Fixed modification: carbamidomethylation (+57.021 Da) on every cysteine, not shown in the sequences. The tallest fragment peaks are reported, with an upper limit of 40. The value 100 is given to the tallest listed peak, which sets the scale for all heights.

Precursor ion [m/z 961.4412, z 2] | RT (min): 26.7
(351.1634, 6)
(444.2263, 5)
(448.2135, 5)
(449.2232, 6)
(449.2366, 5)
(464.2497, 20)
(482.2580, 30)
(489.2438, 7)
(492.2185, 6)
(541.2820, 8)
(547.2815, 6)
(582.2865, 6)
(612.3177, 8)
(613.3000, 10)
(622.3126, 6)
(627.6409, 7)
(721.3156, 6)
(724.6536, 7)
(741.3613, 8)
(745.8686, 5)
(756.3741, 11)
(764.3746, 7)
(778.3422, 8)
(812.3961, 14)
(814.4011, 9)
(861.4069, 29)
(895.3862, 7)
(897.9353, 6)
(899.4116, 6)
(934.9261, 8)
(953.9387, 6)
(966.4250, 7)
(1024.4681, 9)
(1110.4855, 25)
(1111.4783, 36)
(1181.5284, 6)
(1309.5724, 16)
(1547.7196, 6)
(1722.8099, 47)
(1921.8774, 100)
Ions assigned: 448.21 y(4); 547.28 y(5); 895.39 y(8); 966.43 y(9); 1110.49 y(11); 1181.53 y(12); 1309.57 y(13); 861.41 y(17)++; 482.26 b(5); 613.30 b(6); 741.36 b(7); 812.40 b(8); 899.41 b(9); 351.16 b(4)-H2O; 464.25 b(5)-H2O; 1921.88 precursor; 444.23 int. AIMQ; 541.28 int. PAIMQ; 612.32 int. PAIMQA
Peptide: EAPAIMQASGASCTVSDAR, fair, 75% / EAPALMQASGASCTVSDAR, speculative, 25%
Mass alone cannot separate the I and L versions.

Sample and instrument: Taxonomy: Caulobacter vibrioides NA1000. The proteins underwent trypsin digestion. Data were collected on timsTOF Pro.